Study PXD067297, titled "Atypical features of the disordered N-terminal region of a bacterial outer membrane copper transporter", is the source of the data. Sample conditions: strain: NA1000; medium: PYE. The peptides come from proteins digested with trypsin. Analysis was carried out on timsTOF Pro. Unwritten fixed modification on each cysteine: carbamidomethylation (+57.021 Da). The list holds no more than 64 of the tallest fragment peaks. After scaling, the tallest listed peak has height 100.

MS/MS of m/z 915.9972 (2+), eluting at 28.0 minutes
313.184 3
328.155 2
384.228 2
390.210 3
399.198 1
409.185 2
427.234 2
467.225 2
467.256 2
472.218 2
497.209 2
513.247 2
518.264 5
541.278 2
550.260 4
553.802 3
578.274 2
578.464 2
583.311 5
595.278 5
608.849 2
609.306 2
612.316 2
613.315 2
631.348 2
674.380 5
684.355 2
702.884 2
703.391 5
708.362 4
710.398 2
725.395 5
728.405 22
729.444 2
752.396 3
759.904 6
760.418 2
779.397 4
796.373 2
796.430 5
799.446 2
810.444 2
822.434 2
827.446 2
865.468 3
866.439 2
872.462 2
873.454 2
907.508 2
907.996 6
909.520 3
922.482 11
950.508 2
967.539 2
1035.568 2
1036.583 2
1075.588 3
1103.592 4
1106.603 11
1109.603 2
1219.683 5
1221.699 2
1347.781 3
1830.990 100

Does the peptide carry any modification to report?
No.

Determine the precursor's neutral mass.
Taking the proton mass 1.00728 off the m/z and then multiplying by 2 gives 1829.980 Da.

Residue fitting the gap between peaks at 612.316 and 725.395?
Taking the difference yields 113.079, in agreement with leucine or isoleucine (L/I), residue mass 113.084.

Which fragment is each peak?
* 390.210 = y4
* 518.264 = y6
* 631.348 = y7
* 728.405 = y8
* 865.468 = y9
* 922.482 = y10
* 1035.568 = y11
* 1106.603 = y12
* 553.802 = y12++
* 1219.683 = y13
* 674.380 = y15++
* 702.884 = y16++
* 759.904 = y17++
* 313.184 = b3
* 427.234 = b4
* 541.278 = b6
* 612.316 = b7
* 725.395 = b8
* 796.430 = b9
* 909.520 = b10
* 1103.592 = b12
* 710.398 = y8-H2O
* 467.225 = b5-NH3
* 595.278 = b7-NH3
* 708.362 = b8-NH3
* 779.397 = b9-NH3
* 1830.990 = prec

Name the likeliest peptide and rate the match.
VNVNGGAIAIGHPIGASGAR
How sure: 99%
Close rivals: none

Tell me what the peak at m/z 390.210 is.
Peak m/z 390.210 -> y4: the last 4 residues (SGAR), charge 1+.

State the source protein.
Acetyl-CoA acetyltransferase (CCNA_00544, A0A0H3C5Q0), residues 336 to 355.

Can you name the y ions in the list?
y4, y6, y7, y8, y9, y10, y11, y12, y13, y15, y16 and y17.